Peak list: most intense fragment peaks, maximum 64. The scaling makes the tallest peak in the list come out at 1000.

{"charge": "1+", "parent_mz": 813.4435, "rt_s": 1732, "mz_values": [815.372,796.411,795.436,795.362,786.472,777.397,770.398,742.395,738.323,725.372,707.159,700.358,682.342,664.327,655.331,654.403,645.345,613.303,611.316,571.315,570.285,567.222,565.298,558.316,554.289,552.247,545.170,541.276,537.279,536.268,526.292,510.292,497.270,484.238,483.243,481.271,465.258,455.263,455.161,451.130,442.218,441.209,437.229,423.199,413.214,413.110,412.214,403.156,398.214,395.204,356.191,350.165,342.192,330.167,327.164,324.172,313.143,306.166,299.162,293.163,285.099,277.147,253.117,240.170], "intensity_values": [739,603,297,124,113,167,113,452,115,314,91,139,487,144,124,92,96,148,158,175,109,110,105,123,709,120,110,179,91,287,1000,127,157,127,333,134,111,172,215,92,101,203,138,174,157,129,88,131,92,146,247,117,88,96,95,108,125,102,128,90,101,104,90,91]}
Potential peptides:
* APSAGGLQL - confident, 99%
Mods: none; Chemical formula: C35H60N10O12; Monoisotopic mass: 812.4392 Da; Explained intensity: 54%; Backbone bonds with an ion: 7 of 8; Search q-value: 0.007; Protein's organism: Homo sapiens; Observed mass: 812.436 Da; Residues the ladder does not order: none
Fragment ions:
  299.162 a4
  313.143 internal PSAG
  327.164 b4
  356.191 internal GGLQ
  413.214 a6
  423.199 b6-H2O
  441.209 b6
  442.218 b6+i
  483.243 internal PSAGGL
  484.238 internal PSAGGL+i
  526.292 a7
  536.268 b7-H2O
  537.279 b7-H2O+i
  541.276 y6-NH3
  554.289 b7
  558.316 y6
  645.345 y7
  664.327 b8-H2O
  682.342 b8
  725.372 y8-NH3
  742.395 y8
  795.436 parent-H2O
  796.411 parent-NH3

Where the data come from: Organism of origin: Homo sapiens. Sample conditions: material: pleural effusion cells; clinical group: epithelioid malignant pleural mesothelioma; extract: HLA class I peptides (W6/32 immunoprecipitation). No digest: the peptides were measured without adding a protease. Spectrometer: Bruker Daltonics timsTOF series.